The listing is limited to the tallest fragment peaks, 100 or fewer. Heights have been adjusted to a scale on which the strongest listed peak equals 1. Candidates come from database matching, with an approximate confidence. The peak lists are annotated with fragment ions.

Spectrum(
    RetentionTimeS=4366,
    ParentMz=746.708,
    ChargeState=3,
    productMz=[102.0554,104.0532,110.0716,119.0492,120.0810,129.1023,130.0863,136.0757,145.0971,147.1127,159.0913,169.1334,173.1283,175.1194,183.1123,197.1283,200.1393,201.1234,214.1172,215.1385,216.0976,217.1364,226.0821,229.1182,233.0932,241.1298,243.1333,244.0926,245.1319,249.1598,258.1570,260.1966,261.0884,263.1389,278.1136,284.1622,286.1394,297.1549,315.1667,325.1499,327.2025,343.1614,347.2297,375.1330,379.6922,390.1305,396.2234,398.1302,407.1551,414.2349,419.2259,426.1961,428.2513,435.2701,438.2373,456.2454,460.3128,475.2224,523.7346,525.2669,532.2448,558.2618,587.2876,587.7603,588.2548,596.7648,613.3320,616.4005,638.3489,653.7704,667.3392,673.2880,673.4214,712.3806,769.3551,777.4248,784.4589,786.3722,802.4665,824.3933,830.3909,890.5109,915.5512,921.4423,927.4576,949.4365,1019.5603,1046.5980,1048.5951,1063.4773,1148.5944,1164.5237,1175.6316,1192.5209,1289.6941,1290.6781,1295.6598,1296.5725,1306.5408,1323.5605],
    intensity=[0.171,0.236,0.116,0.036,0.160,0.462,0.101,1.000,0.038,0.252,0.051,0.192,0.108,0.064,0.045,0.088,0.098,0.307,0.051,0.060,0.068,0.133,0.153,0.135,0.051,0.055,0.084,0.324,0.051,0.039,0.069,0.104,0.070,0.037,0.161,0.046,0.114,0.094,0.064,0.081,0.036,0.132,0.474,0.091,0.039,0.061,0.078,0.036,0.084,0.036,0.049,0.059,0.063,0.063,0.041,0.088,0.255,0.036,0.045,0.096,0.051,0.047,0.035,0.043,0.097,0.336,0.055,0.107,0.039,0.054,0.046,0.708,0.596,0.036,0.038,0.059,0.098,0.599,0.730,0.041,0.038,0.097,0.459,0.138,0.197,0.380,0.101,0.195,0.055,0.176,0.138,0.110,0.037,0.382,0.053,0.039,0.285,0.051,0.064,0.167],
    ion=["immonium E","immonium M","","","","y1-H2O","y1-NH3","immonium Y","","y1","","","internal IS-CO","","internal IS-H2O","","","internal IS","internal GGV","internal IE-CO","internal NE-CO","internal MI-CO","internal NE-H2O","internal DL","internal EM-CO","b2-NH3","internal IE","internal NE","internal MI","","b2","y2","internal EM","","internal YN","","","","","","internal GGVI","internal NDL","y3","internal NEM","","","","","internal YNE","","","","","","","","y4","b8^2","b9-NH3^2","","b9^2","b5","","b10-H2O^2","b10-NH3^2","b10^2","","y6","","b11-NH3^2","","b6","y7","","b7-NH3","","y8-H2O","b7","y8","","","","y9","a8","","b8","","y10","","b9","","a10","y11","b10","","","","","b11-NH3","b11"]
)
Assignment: TREGNDLYNEMIEGGVISLK
Estimated probability: 99%
Modified residues: none
Chemical formula: C95H156N26O34S
Share of listed intensity explained: 76%

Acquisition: The sample material stems from Drosophila melanogaster. Proteolytic enzyme: trypsin. The peptide ions were fragmented by HCD; the mass spectrometer was Q Exactive.